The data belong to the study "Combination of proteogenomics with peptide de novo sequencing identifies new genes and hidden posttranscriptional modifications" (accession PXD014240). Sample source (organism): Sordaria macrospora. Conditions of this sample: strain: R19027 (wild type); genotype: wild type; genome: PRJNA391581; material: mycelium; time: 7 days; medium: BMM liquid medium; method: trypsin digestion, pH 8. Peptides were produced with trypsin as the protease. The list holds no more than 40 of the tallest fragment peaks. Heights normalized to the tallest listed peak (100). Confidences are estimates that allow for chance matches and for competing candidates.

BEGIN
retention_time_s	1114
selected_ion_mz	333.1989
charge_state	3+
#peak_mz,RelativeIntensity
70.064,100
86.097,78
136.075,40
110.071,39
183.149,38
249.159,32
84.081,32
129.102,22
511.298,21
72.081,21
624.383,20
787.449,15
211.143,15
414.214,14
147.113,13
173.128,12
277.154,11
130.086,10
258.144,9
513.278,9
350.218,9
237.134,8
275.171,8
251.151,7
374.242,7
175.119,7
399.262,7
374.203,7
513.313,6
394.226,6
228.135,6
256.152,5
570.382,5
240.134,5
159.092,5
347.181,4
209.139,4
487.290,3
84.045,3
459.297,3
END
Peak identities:
147.11  y1 +K
275.17  y2 +Q
374.24  y3 +V
511.30  y4 +H
256.15  y4++
624.38  y5 +L
787.45  y6 +Y
394.23  y6++
211.14  b2 +PI
374.20  b3 +Y
487.29  b4 +L
129.10  y1-H2O
130.09  y1-NH3
258.14  y2-NH3
183.15  a2
459.30  a4
209.14  int HV-CO
228.14  int VQ
237.13  int HV
249.16  int IY-CO
251.15  int LH
277.15  int IY
350.22  int LHV
414.21  int YLH
513.28  int YLHV
70.06  imm P
72.08  imm V
84.05  imm Q-NH3
84.08  imm K-NH3
86.10  imm L/I
110.07  imm H
136.08  imm Y
Leading candidate: PIYLHVQK, very strong
Mods: none; Formula: C48H76N12O11; Calculated monoisotopic mass: 996.5757 Da; Bonds covered: 6 of 7; From protein: Histidine kinase/HSP90-like ATPase domain-containing protein (SMACR_04445, A0A8S8ZWW4); Location: 205-212; Cleavage: one end was not made by the enzyme; Residues whose order the peaks leave open: P1-I2